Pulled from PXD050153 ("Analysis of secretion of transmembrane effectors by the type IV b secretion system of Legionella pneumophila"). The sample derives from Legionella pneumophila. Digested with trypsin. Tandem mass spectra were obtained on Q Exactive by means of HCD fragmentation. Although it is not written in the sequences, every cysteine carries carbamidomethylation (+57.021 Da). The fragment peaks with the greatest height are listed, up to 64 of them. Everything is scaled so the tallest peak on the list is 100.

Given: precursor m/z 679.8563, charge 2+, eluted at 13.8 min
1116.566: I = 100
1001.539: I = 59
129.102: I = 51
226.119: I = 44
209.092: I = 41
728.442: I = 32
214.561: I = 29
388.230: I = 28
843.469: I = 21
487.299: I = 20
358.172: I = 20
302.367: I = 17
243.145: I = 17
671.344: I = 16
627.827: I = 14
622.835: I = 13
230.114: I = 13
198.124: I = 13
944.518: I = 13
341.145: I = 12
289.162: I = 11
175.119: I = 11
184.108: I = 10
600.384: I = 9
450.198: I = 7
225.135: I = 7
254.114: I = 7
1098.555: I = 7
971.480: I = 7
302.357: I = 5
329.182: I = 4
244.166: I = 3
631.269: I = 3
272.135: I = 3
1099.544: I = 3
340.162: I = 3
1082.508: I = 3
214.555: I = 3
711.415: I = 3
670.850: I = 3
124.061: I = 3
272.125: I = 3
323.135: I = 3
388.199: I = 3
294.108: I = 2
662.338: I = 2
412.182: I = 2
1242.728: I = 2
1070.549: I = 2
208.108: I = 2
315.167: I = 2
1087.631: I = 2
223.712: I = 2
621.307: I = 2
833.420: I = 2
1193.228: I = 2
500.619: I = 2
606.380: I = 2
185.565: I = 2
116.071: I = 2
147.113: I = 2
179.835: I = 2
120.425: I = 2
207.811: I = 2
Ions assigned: y1 (175.119) | b2-H2O (225.135) | b2-NH3 (226.119) | b2 (243.145) | y2-NH3 (272.135) | y2 (289.162) | b3-H2O (340.162) | b3-NH3 (341.145) | b3 (358.172) | y3 (388.230) | y4 (487.299) | y5 (600.384) | y11++ (622.835) | b6 (631.269) | prec-H2O++ (670.850) | prec-NH3++ (671.344) | y6-NH3 (711.415) | y6 (728.442) | y7 (843.469) | y8 (944.518) | b9 (971.480) | y9 (1001.539) | b10 (1070.549) | y10-H2O (1098.555) | y10-NH3 (1099.544) | y10 (1116.566)
First choice: NKDGTDQLVVNR
Posterior probability: 0.99
Other contenders: none close
Modified residues: none; Formula: C55H95N19O21; Matched intensity: 63%; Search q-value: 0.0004; Observed mass: 1357.698 Da